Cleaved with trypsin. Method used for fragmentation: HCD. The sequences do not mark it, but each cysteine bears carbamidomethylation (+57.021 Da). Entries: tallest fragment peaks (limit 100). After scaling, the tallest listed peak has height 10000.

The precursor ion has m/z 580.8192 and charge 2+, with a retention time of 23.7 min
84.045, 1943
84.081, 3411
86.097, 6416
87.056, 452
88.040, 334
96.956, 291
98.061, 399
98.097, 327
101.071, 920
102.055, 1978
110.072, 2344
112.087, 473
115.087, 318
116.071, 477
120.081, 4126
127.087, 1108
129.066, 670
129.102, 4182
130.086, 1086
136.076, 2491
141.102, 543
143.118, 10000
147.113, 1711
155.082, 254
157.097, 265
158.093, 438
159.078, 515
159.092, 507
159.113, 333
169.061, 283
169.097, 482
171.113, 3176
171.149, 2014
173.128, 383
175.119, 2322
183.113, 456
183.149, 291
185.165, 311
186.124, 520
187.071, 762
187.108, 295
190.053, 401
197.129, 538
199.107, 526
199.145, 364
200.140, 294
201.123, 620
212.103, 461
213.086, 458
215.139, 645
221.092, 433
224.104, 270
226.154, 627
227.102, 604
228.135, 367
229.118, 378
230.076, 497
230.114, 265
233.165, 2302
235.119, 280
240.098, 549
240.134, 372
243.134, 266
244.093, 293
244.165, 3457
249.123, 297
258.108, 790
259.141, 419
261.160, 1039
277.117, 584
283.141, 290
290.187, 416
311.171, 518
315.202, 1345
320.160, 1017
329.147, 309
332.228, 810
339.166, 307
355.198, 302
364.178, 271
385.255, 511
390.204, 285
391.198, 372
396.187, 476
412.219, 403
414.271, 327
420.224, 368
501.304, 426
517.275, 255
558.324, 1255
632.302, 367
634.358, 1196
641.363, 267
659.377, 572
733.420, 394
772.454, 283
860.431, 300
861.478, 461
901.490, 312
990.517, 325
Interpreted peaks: 84.045 -> immonium E-H2O, 84.081 -> immonium K-NH3, 102.055 -> immonium E, 129.102 -> y1-H2O, 130.086 -> y1-NH3, 136.076 -> immonium Y, 143.118 -> a2, 147.113 -> y1, 171.113 -> b2, 226.154 -> y2-H2O, 228.135 -> internal GAV, 240.098 -> internal EGA-H2O, 244.165 -> y2, 258.108 -> internal EGA, 315.202 -> y3, 320.160 -> internal VGY, 339.166 -> b4-H2O, 391.198 -> internal AVGY, 414.271 -> y4, 634.358 -> y6, 733.420 -> y7, 861.478 -> y9, 990.517 -> y10
Proposed peptide: AVEGAVGYVAPK - 99%
Elemental formula: C53H85N13O16
Matched intensity: 45%
Backbone bonds with an ion: 8 of 11
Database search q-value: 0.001
Precursor neutral mass: 1159.624 Da
Cleavage: one end was not made by the enzyme